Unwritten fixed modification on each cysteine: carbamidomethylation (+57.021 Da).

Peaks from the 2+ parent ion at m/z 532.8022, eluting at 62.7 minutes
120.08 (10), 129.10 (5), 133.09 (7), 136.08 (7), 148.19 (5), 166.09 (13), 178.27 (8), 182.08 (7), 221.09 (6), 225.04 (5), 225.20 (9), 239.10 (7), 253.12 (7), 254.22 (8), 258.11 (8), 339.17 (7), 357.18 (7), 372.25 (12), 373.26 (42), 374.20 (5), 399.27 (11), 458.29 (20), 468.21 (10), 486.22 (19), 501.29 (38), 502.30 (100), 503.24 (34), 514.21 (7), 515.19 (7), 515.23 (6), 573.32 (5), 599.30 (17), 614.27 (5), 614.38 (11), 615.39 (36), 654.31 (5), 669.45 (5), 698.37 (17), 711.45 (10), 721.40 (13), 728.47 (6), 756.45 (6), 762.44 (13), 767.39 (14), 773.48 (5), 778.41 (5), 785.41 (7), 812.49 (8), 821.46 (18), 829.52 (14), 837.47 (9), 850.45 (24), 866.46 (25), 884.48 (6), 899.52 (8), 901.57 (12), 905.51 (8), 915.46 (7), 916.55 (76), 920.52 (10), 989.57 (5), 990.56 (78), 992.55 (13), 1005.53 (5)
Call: QVKELLTSF
Certainty: 99%
Other possibilities: none found
Modifications: none; Molecular formula: C49H81N11O15; Backbone bonds with an ion: 8 of 8; Protein match: Splicing factor U2AF 65 kDa subunit (U2AF2, P26368); Organism: Homo sapiens; Observed mass: 1063.590 Da
Labelled peaks: immonium F (120.08); y1+ (166.09); y2+ (253.12); c3-H+ (372.25); c3+ (373.26); c4-H+ (501.29); c4+ (502.30); c5-H+ (614.38); c5+ (615.39); b6+ (711.45); c6+ (728.47); b7+ (812.49); z7+ (821.46); c7+ (829.52); y7+ (837.47); b8+ (899.52); c8+ (916.55); z8+ (920.52)
Probably co-isolated: EVQEIVSVY (2+), giving y1+ (182.08); b3+ (357.18); b4+ (486.22); b5+ (599.30); b6+ (698.37); b7+ (785.41)

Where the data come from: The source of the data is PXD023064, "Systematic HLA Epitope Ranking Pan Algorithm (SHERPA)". Derived from Homo sapiens. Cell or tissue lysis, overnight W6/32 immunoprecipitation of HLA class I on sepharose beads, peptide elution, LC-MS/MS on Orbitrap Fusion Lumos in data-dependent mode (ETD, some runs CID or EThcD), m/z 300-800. The peptides were not produced by a protease digestion step. The peptide ions were fragmented by EThcD; the mass spectrometer was Orbitrap Fusion Lumos.